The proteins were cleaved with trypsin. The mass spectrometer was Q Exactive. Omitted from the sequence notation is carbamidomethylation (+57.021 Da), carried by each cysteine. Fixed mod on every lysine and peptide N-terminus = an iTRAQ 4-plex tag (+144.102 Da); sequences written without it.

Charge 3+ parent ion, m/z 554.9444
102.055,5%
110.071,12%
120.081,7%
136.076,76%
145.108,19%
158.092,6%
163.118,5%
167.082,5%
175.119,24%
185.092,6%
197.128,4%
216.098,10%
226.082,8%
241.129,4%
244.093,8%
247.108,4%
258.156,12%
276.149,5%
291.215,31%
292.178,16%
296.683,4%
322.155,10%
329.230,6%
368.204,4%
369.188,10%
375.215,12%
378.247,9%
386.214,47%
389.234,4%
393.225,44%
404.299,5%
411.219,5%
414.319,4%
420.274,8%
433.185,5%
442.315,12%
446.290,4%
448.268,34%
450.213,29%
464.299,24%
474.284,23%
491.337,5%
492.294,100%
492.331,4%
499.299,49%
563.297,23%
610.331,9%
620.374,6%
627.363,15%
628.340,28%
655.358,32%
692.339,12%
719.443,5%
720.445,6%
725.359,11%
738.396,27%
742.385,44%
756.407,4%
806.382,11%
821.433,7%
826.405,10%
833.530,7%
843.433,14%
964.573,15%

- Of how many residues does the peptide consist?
  12 residues.

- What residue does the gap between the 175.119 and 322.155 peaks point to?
  Taking the difference yields 147.036, in agreement with methionine (M) with oxidation, residue mass 147.035.

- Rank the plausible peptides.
  FTVYTTNELQM[Oxidation]R
Match confidence: 99%

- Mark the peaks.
  492.294 = b_3 | 136.076 = imm(Y) | 499.299 = y_4-64 | 386.214 = y_3-64 | 393.225 = b_2 | 742.385 = y_6-64 | 655.358 = b_4 | 450.213 = y_3 | 628.340 = y_5-64 | 738.396 = b_5-18 | 464.299 = a_3 | 175.119 = y_1 | 563.297 = y_4 | 474.284 = b_3-18 | 145.108 = cleaved tag | 292.178 = b_1 | 627.363 = a_4 | 843.433 = y_7-64 | 375.215 = b_2-18 | 692.339 = y_5 | 258.156 = y_2-64 | 806.382 = y_6 | 216.098 = int(TN) | 322.155 = y_2 | 244.093 = int(NE) | 226.082 = int(NE-18) | 120.081 = imm(F) | 158.092 = y_1-17 | 102.055 = imm(E) | 433.185 = y_3-17 | 756.407 = b_5

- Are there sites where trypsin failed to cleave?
  None.

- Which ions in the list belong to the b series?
  b1, b2, b3, b4 and b5.

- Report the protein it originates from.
  Sperm acrosome membrane-associated protein 1 (Spaca1, Q9DA48), residues 207 to 218.